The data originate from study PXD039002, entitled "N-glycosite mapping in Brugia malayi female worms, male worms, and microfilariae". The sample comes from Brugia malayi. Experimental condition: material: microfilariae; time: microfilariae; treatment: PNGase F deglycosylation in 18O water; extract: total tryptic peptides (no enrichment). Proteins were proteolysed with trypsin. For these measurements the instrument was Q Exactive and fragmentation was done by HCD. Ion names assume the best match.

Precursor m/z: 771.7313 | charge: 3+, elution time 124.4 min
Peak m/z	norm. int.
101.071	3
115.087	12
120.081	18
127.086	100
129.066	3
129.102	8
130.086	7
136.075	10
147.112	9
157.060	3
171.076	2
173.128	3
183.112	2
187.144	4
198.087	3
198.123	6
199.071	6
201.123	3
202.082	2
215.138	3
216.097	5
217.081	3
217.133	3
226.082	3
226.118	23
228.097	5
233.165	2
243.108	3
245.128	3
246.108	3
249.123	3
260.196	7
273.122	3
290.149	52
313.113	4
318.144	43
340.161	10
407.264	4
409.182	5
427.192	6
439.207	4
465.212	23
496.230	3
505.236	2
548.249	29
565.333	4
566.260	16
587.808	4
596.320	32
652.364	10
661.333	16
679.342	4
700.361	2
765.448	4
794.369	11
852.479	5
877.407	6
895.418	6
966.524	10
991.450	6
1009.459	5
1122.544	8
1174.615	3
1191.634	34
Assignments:
* 147.11 = y1
* 260.20 = y2
* 407.26 = y3
* 565.33 = y5
* 652.36 = y6
* 765.45 = y7
* 852.48 = y8
* 966.52 = y9
* 1191.63 = y11
* 596.32 = y11^2
* 318.14 = b2
* 465.21 = b3
* 566.26 = b4
* 679.34 = b5
* 794.37 = b6
* 895.42 = b7
* 1009.46 = b8
* 1122.54 = b9
* 129.10 = y1-H2O
* 130.09 = y1-NH3
* 1174.62 = y11-NH3
* 587.81 = y11-NH3^2
* 548.25 = b4-H2O
* 661.33 = b5-H2O
* 877.41 = b7-H2O
* 991.45 = b8-H2O
* 127.09 = a1
* 290.15 = a2
* 173.13 = internal-SI-CO
* 183.11 = internal-SI-H2O
* 187.14 = internal-TI-CO
* 198.09 = internal-TN-H2O
* 198.12 = internal-PQ-CO
* 199.07 = internal-DT-H2O
* 201.12 = internal-SI
* 202.08 = internal-NS
* 215.14 = internal-TI
* 216.10 = internal-TN
* 217.08 = internal-DT
* 226.12 = internal-PQ
* 228.10 = internal-SSA-H2O
* 243.11 = internal-QN
* 246.11 = internal-SSA
* 249.12 = internal-FT
* 340.16 = internal-PQN
* 427.19 = internal-PQNS
* 101.07 = Imm-Q
* 120.08 = Imm-F
* 136.08 = Imm-Y
ID: (cam)-PYFTIDTNIPQNSISSAFLK
Probability correct: 75%
Observed mass: 2312.172 Da